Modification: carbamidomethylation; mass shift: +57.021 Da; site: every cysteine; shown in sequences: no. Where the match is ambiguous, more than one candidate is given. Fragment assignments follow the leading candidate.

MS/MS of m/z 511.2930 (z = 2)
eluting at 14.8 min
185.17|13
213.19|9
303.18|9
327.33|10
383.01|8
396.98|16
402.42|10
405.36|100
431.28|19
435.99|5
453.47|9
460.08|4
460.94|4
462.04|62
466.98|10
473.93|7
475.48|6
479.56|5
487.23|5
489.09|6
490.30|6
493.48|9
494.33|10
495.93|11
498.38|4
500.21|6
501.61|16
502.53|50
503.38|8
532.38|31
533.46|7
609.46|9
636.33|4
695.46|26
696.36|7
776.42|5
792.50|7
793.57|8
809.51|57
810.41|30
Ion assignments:
y(2)+: 303.18
y(3)+: 431.28
y(4)+: 532.38
y(5)+: 695.46
y(6)+: 809.51
y(6)++: 405.36
y(7)++: 462.04
b(2)+: 213.19
b(3)+: 327.33
b(4)+: 490.30
y(6)-NH3+: 792.50
a(2)+: 185.17
precursor-H2O++: 502.53
y(4)+ isotope: 533.46
y(5)+ isotope: 696.36
y(6)+ isotope: 810.41
Possible identities:
#1 VLNYTKQR, confident, 99%
Modifications: none; Calculated monoisotopic mass: 1020.5716 Da; Error: -0.2 ppm; Bonds covered: 6 of 7; Protein: Lipoteichoic acid synthase (ltaS, Q99VQ4); Position in protein: 225-232; Measured neutral mass: 1020.571 Da; Residues whose order the peaks leave open: Q7-R8

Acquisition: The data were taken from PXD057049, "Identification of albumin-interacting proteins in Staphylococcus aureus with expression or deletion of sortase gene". The material is from Staphylococcus aureus. The sample: genotype: srtA deletion; treatment: albumin bait; extract: albumin pull-down. Digestion was done with trypsin. Instrument: LTQ Orbitrap Elite (fragmentation by CID). Fragment m/z values are accurate only to about 0.5.